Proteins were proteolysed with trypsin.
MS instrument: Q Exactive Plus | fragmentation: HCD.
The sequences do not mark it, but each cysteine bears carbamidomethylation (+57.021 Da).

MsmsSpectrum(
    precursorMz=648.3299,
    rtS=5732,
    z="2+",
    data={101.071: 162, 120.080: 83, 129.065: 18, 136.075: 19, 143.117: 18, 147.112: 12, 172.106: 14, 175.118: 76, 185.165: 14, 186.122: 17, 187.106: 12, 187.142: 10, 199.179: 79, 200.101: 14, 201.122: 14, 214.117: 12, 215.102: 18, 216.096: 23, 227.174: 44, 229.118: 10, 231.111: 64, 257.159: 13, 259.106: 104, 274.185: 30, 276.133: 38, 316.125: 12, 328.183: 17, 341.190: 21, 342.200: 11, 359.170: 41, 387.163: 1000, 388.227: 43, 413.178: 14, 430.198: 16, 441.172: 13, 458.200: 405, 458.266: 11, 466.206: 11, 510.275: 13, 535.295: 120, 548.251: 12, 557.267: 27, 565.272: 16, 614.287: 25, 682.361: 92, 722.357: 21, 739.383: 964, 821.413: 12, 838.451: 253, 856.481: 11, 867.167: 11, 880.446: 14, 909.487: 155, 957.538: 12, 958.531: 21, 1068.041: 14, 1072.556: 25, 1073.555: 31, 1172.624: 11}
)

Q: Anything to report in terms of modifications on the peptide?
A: Yes. What should be reported: cyclisation to pyroglutamate on the N-terminus.

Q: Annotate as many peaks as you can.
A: Q immonium 101.071; F immonium 120.080; int. QA-CO 172.106; y1 175.118; int. NV-CO 186.122; int. QA 200.101; int. NV 214.117; a2 231.111; y2-NH3 257.159; b2 259.106; y2 274.185; int. FQ 276.133; a3 359.170; b3 387.163; y3 388.227; b4-NH3 441.172; b4 458.200; int. GFFN 466.206; y4 535.295; b5 557.267; b6 614.287; y5 682.361; y6-NH3 722.357; y6 739.383; y7 838.451; y8 909.487

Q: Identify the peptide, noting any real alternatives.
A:
- [Gln->pyro-Glu]-QFQAVGFFNVR, probability 0.99

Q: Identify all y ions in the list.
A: y1, y2, y3, y4, y5, y6, y7 and y8.

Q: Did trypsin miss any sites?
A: None present.